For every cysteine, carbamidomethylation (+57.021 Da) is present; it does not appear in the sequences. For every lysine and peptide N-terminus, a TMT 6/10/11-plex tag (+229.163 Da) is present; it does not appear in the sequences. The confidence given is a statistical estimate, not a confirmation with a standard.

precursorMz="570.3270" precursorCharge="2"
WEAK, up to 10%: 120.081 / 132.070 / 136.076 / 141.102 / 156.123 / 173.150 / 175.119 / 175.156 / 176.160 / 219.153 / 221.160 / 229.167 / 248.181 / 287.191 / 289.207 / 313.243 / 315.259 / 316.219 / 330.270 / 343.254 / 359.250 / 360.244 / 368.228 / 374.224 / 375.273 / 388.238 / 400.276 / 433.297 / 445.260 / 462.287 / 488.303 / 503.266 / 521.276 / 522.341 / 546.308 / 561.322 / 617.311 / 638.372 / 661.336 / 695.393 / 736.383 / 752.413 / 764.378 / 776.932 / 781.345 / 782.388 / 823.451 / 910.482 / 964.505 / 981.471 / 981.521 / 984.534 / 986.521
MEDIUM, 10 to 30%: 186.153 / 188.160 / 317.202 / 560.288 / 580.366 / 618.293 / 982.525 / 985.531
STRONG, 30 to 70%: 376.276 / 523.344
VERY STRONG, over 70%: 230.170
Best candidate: SAGDGFK - very strong, 99%
Elemental formula: C45[13C]8H84N10[15N]2O15 | Precursor error: +0.6 ppm | Intensity explained: 61% | Protein match: Sterol carrier protein 2 (Scp2, P32020) | Residues: 426-432 | Species: Mus musculus | Neutral mass: 1138.639 Da | Specificity: one end was not made by the enzyme
Assignments:
F immonium: 120.081
intact tag: 230.170
a1: 289.207
b1: 317.202
y1-NH3: 359.250
a2: 360.244
y1: 376.276
b2: 388.238
b3: 445.260
y2: 523.344
b4: 560.288
precursor-H2O^2: 561.322
y3: 580.366
b5: 617.311
y4: 695.393
a6: 736.383
y5: 752.413
b6: 764.378
y6: 823.451

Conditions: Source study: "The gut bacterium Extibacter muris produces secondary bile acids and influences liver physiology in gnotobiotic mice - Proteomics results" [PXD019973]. This sample is of Mus musculus origin. Sample conditions: material: liver. Digestion protease: trypsin. Acquisition instrument: Q Exactive HF.